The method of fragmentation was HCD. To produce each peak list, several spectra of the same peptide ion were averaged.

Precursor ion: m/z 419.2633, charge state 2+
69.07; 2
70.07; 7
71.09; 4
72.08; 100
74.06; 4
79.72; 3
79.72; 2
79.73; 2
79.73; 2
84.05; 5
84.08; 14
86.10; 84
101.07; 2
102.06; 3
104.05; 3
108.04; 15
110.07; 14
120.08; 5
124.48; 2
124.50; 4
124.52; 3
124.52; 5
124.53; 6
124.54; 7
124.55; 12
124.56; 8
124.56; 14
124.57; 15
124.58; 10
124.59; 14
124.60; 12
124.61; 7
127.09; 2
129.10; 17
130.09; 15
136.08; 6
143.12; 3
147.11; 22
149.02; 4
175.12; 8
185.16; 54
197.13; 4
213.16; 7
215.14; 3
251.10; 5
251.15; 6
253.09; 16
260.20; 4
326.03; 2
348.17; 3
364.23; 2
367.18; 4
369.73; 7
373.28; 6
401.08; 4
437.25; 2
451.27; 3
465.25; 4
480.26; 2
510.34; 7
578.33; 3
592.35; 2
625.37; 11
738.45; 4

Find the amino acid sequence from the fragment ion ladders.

Since the precursor at m/z 419.2633 has charge 2+, its neutral mass is 836.512 Da.

y series from the C-terminal end, starting value H2O + H+ (19.018):
y1 147.11: +128.09 = K
y2 260.20: +113.09 = L/I
y3 373.28: +113.08 = L/I
y4 510.34: +137.06 = H
y5 625.37: +115.03 = D
y6 738.45: +113.08 = L/I
Difference between MH+ and the last y ion: 99.07 = V

b series (read from the N-terminus; start 1.007, a proton):
b2 213.16: +212.15 = tentatively L/I + V, order unknown
b4 465.25: +252.09 = tentatively D + H, order unknown
b5 578.33: +113.08 = L/I
Delta (MH+ - H2O - last b): 241.18 = tentatively K + L/I, order unknown

The spectrum matches VIDHLIK, whose calculated mass is 836.512 Da. The masses do not tell L from I, so that choice is not read from the ladders.

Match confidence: 0.99
Ions assigned: {"147.11": "y1+ +K", "260.20": "y2+ +I", "373.28": "y3+ +L", "510.34": "y4+ +H", "625.37": "y5+ +D", "738.45": "y6+ +I", "369.73": "y6++", "213.16": "b2+ +VI", "465.25": "b4+ +DH", "578.33": "b5+ +L", "129.10": "y1-H2O+", "130.09": "y1-NH3+", "185.16": "a2+", "437.25": "a4+", "251.15": "internal HL", "253.09": "internal DH", "364.23": "internal HLI", "72.08": "V immonium", "84.08": "K-NH3 immonium", "86.10": "L/I immonium", "110.07": "H immonium"}